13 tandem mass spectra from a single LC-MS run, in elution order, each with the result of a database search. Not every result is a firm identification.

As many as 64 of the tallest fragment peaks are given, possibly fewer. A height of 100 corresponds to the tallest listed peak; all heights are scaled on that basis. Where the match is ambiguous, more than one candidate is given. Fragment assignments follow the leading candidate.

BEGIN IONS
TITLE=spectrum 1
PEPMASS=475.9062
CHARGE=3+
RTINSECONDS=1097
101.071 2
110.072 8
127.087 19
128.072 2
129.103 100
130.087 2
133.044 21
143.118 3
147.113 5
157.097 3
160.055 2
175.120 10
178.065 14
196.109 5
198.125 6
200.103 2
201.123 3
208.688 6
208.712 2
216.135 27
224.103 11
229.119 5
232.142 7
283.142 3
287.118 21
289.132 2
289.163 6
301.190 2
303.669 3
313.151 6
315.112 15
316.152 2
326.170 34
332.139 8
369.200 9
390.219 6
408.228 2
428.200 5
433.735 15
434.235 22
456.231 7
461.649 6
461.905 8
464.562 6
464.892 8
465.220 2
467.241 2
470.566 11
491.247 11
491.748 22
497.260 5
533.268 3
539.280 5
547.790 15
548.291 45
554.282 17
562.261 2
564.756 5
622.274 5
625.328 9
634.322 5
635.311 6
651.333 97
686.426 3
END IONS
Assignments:
m/z 175.120: y1
m/z 232.142: y2
m/z 369.200: y3
m/z 497.260: y4
m/z 554.282: y5
m/z 651.333: y6
m/z 326.170: y6++
m/z 390.219: y7++
m/z 433.735: y8++
m/z 491.247: y9++
m/z 547.790: y10++
m/z 332.139: b2
m/z 539.280: y10-NH3++
m/z 315.112: b2-NH3
m/z 428.200: b3-NH3
m/z 133.044: a1
m/z 198.125: int(SK-H2O)
m/z 201.123: int(LD-CO)
m/z 216.135: int(SK)
m/z 229.119: int(LD)
m/z 283.142: int(PGQ)
m/z 316.152: int(LDS)
m/z 101.071: imm. Q
m/z 110.072: imm. H
Match: C(cam)K(carb)LDSKPGQHGR 85%

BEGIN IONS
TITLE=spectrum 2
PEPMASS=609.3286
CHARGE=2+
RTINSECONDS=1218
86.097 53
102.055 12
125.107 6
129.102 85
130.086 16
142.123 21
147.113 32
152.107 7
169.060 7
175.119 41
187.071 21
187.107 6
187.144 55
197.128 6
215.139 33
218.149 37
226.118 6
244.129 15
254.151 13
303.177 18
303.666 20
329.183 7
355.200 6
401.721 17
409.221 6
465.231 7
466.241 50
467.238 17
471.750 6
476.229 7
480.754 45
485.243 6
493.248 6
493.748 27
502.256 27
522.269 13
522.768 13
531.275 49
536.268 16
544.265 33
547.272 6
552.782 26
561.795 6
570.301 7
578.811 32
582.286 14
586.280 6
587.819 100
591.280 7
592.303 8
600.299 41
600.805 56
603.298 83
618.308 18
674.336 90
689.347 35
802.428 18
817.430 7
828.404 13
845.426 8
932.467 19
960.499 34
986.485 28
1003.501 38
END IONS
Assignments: no ion series assigned
Match: unassigned

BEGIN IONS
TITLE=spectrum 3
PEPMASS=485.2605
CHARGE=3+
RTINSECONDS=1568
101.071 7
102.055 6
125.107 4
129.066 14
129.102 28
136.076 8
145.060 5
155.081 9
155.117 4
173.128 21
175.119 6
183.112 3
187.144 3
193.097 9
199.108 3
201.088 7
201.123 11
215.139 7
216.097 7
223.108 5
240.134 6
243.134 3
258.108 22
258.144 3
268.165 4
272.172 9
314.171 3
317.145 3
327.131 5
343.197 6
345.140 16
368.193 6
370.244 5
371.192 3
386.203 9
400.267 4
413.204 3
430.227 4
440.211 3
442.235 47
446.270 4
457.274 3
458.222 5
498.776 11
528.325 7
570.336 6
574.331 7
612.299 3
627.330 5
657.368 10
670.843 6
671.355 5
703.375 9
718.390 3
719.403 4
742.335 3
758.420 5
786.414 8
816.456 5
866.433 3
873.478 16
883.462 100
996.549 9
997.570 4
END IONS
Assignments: no ion series assigned
Match: no confident match

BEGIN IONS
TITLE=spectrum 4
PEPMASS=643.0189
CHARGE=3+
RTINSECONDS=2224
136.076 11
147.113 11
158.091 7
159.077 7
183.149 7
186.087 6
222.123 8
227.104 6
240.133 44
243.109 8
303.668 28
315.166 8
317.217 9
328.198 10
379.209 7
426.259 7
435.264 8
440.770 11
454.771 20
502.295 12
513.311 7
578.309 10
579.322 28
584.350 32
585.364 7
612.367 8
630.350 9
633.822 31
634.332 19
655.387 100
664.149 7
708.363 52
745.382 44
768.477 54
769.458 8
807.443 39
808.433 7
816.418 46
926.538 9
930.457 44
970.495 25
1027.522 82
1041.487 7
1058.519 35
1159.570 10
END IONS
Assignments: no ion series assigned
Match: unassigned

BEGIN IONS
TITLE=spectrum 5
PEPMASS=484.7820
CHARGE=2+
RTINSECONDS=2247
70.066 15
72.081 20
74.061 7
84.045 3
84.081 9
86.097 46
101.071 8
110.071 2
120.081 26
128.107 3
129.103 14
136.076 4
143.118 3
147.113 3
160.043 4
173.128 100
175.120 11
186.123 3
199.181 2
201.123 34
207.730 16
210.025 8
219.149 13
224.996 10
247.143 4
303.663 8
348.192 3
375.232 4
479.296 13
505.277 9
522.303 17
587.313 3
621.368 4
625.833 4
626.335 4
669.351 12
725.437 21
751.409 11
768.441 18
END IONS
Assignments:
m/z 147.113: y1
m/z 375.232: y3
m/z 522.303: y4
m/z 621.368: y5
m/z 768.441: y6
m/z 201.123: b2
m/z 348.192: b3
m/z 129.103: y1-H2O
m/z 505.277: y4-NH3
m/z 751.409: y6-NH3
m/z 74.061: a1
m/z 173.128: a2
m/z 219.149: int(VF-CO)
m/z 247.143: int(VF)
m/z 72.081: imm. V
m/z 84.081: imm. K-NH3
m/z 120.081: imm. F
Match: TVFVFGK(carb)K 90%

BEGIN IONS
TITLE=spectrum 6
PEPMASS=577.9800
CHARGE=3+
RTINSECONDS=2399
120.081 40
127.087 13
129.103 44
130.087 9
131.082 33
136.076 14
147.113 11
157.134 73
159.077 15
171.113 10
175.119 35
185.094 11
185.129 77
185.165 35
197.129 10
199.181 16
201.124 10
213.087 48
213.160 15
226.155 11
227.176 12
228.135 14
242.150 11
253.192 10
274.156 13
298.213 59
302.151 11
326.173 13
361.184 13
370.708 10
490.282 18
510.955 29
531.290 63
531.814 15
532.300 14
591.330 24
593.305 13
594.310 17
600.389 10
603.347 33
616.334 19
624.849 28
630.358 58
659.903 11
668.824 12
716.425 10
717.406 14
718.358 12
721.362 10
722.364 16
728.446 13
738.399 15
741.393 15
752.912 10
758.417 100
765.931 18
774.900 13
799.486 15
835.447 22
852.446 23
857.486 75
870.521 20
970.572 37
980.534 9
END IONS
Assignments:
m/z 175.119: y1
m/z 490.282: y4
m/z 591.330: y5
m/z 738.399: y6
m/z 852.446: y7
m/z 980.534: y8
m/z 603.347: y10++
m/z 717.406: y12++
m/z 765.931: y13++
m/z 510.955: y13+++
m/z 120.081: imm. F
Match: (carb)-SAPDLPKKNFTAMLR 70%; or SAPDLPK(carb)KNFTAMLR 15%

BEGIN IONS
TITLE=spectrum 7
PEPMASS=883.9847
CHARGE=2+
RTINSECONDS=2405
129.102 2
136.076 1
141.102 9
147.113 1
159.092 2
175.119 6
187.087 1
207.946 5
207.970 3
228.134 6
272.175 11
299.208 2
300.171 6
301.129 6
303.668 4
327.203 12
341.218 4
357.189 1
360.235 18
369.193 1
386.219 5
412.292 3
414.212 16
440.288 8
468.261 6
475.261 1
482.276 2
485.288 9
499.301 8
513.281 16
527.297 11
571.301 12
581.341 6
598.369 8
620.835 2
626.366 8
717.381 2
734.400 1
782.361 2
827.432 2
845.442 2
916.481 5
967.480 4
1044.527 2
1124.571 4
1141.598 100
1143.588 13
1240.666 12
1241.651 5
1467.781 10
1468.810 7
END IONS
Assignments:
m/z 175.119: y1
m/z 360.235: y3
m/z 475.261: y4
m/z 717.381: y6
m/z 845.442: y7
m/z 916.481: y8
m/z 1044.527: y9
m/z 1141.598: y10
m/z 571.301: y10++
m/z 1240.666: y11
m/z 620.835: y11++
m/z 1467.781: y14
m/z 734.400: y14++
m/z 827.432: y15++
m/z 300.171: b2
m/z 357.189: b3
m/z 414.212: b4
m/z 527.297: b5
m/z 626.366: b6
m/z 1124.571: y10-NH3
m/z 272.175: a2
m/z 386.219: a4
m/z 499.301: a5
m/z 598.369: a6
m/z 228.134: int(GGL)
m/z 301.129: int(WGG)
m/z 327.203: int(GGLV)
m/z 159.092: imm. W
Match: IWGGLVPQAQE(me)VDGKR 80%; or IWGGLVPQAQEVD(me)GKR 10%

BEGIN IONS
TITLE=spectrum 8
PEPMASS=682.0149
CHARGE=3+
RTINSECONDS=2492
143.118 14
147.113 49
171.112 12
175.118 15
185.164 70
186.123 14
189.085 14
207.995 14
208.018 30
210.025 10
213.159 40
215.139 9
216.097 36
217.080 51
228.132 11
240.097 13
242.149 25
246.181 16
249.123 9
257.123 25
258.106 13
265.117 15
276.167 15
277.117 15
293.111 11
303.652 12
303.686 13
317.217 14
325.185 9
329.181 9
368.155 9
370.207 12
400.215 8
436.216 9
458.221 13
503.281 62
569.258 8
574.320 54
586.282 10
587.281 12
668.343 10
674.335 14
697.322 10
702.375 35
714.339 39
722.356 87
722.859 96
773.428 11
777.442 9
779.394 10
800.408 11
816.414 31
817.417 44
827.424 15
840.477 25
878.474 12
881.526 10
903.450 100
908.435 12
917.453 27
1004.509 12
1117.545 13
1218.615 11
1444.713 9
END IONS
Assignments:
m/z 147.113: y1
m/z 246.181: y2
m/z 317.217: y3
m/z 503.281: y5
m/z 574.320: y6
m/z 702.375: y7
m/z 816.414: y8
m/z 903.450: y9
m/z 216.097: b2
m/z 329.181: b3
m/z 458.221: b4
m/z 586.282: b5
m/z 714.339: b6
m/z 827.424: b7
m/z 569.258: b5-NH3
m/z 240.097: int(AGE-H2O)
m/z 257.123: int(QAG)
m/z 258.106: int(AGE)
m/z 370.207: int(QQI)
Match: (cam)-SALEQQITNVSNQAGEAVK 65%

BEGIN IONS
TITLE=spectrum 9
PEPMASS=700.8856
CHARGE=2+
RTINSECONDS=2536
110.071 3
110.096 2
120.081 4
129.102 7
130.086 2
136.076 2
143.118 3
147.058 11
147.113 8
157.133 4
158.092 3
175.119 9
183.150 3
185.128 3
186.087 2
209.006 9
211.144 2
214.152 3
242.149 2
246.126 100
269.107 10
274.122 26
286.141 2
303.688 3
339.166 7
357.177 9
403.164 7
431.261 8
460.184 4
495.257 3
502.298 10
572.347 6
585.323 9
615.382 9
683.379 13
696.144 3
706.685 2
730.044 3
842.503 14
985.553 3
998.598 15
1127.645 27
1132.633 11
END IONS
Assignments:
m/z 147.113: y1
m/z 431.261: y4
m/z 502.298: y5
m/z 615.382: y6
m/z 842.503: y8
m/z 998.598: y10
m/z 1127.645: y11
m/z 274.122: b2
m/z 403.164: b3
m/z 460.184: b4
m/z 129.102: y1-H2O
m/z 130.086: y1-NH3
m/z 147.058: a1
m/z 246.126: a2
m/z 157.133: int(LA-CO)
m/z 158.092: int(AN-CO)
m/z 185.128: int(LA)
m/z 186.087: int(AN)
m/z 286.141: int(VEG)
Match: (carb)-MVEGVNILANAVK 85%

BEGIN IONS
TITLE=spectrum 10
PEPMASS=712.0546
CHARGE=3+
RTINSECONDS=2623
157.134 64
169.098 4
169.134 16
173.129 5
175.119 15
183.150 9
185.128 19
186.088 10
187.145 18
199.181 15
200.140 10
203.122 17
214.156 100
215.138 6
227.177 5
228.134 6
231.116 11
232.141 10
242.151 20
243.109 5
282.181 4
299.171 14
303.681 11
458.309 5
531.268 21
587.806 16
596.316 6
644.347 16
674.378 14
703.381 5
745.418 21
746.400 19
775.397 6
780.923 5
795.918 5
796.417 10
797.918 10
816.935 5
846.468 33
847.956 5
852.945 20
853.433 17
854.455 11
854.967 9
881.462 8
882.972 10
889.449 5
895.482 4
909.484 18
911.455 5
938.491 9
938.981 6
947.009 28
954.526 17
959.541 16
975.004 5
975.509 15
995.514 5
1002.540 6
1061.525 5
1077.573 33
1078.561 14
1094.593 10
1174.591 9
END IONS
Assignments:
m/z 596.316: y6
m/z 1077.573: y11
m/z 745.418: y15++
m/z 780.923: y16++
m/z 854.455: y17++
m/z 882.972: y18++
m/z 947.009: y19++
m/z 975.509: y20++
m/z 185.128: b2
m/z 242.151: b3
m/z 938.491: y19-NH3++
m/z 157.134: a2
m/z 214.156: a3
m/z 186.088: int(AGG)
m/z 228.134: int(GGL)
m/z 243.109: int(GQG)
m/z 282.181: int(PLA)
m/z 299.171: int(IGQ)
Match: AIGQGFAGGLK(cam)PLAEAHGVNIG 30%

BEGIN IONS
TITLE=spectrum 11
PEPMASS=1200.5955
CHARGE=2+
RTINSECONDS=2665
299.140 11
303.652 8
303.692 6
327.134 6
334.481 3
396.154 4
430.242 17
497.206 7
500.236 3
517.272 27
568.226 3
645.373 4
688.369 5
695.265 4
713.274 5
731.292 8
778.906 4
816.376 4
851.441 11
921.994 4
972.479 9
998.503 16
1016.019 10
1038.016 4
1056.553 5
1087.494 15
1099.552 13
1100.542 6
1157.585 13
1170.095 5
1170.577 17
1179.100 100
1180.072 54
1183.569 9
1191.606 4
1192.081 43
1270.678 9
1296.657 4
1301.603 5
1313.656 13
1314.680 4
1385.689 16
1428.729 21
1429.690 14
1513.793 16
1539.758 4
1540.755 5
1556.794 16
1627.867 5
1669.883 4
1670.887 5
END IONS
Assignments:
m/z 430.242: y4
m/z 517.272: y5
m/z 688.369: y6
m/z 851.441: y7
m/z 998.503: y8
m/z 1099.552: y9
m/z 1428.729: y12
m/z 1556.794: y13
m/z 778.906: y13++
m/z 1669.883: y14
m/z 327.134: b2
m/z 731.292: b6
m/z 972.479: b8
m/z 1087.494: b9
m/z 1301.603: b11
m/z 1296.657: y11-NH3
m/z 1539.758: y13-NH3
m/z 396.154: b3-H2O
m/z 497.206: b4-H2O
m/z 713.274: b6-H2O
m/z 1183.569: b10-NH3
m/z 299.140: a2
m/z 1191.606: p-H2O++
m/z 1192.081: p-NH3++
m/z 1540.755: y13-NH3 isotope
m/z 1670.887: y14 isotope
Match: YYSTSEIKDLTTFYK(carb)SPTGR 90%

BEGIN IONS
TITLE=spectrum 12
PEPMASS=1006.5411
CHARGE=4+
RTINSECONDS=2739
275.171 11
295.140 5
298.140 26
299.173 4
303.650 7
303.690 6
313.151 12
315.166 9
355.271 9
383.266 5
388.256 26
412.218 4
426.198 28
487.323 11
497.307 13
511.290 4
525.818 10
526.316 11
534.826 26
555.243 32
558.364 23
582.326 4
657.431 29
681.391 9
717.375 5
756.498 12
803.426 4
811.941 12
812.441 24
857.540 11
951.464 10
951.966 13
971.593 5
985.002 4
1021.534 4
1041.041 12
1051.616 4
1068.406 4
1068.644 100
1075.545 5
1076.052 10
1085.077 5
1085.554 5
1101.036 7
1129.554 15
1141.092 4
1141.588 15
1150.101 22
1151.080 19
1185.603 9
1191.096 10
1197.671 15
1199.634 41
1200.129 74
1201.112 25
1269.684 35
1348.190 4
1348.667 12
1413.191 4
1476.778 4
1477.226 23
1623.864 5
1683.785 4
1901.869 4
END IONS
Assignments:
m/z 275.171: y2
m/z 388.256: y3
m/z 487.323: y4
m/z 558.364: y5
m/z 657.431: y6
m/z 756.498: y7
m/z 857.540: y8
m/z 971.593: y9
m/z 1068.644: y10
m/z 534.826: y10++
m/z 1197.671: y11
m/z 811.941: y15++
m/z 383.266: b4
m/z 497.307: b5
m/z 1269.684: b12
m/z 985.002: b18++
m/z 1085.077: b20++
m/z 1200.129: b22++
m/z 1477.226: b27++
m/z 1051.616: y10-NH3
m/z 525.818: y10-H2O++
m/z 526.316: y10-NH3++
m/z 803.426: y15-NH3++
m/z 1141.588: b21-H2O++
m/z 355.271: a4
m/z 295.140: int(PNT-H2O)
m/z 298.140: int(PAE)
m/z 299.173: int(AIN)
m/z 313.151: int(PNT)
m/z 315.166: int(GEK)
m/z 412.218: int(PNTV)
m/z 426.198: int(PAEQ)
m/z 511.290: int(PVGEK)
m/z 555.243: int(PAEQE)
m/z 582.326: int(PNTVVA)
m/z 812.441: y15++ isotope
Match: VVAINPVGEKFDPH(ox)LHQAISMVPAEQEPNTVVAVLQK at M+2 30%; or VVAINPVGEKFDPHLH(ox)QAISMVPAEQEPNTVVAVLQK at M+2 30%; or VVAINPVGEKFDP(ox)HLHQAISMVPAEQEPNTVVAVLQK at M+2 20%; or VVAINPVGEKFDPHLHQAISM(ox)VPAEQEPNTVVAVLQK at M+2 10%

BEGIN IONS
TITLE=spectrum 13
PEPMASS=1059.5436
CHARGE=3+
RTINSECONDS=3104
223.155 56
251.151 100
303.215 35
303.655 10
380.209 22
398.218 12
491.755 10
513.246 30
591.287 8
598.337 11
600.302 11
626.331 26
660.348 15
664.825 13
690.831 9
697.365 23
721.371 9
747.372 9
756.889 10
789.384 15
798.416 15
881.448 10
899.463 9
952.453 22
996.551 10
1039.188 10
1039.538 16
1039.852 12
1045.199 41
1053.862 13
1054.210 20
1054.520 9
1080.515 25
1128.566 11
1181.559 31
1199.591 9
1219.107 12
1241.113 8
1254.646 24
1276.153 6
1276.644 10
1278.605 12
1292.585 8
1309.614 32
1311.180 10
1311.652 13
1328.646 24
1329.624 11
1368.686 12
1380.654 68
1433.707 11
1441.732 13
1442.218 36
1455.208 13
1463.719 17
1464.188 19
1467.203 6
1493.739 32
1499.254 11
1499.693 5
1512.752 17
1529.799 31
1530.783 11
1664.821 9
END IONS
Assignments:
m/z 303.215: y2
m/z 660.348: y5
m/z 789.384: y6
m/z 952.453: y7
m/z 1080.515: y8
m/z 1463.719: y25++
m/z 251.151: b2
m/z 398.218: b3
m/z 513.246: b4
m/z 626.331: b5
m/z 697.365: b6
m/z 1199.591: b11
m/z 600.302: b11++
m/z 1328.646: b12
m/z 664.825: b12++
m/z 1455.208: y25-NH3++
m/z 380.209: b3-H2O
m/z 223.155: a2
m/z 598.337: a5
m/z 1053.862: p-NH3+++
Match: HLFDIAVSTQSEWAK(me)VAQAQYEQNDKR 25%

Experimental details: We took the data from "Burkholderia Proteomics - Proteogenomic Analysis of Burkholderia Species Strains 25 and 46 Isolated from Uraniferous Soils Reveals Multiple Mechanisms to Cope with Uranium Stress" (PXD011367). The sample was obtained from Burkholderia sp. H5.7(2011). Experimental condition: strain: SRS-46; genome: SAMN08567954; material: cells; treatment: uranyl nitrate; dose: 1000 µM uranium; time: 1 day; medium: 4 M medium with 0.04% yeast extract. The peptides come from proteins digested with trypsin. Spectrometer: Q Exactive.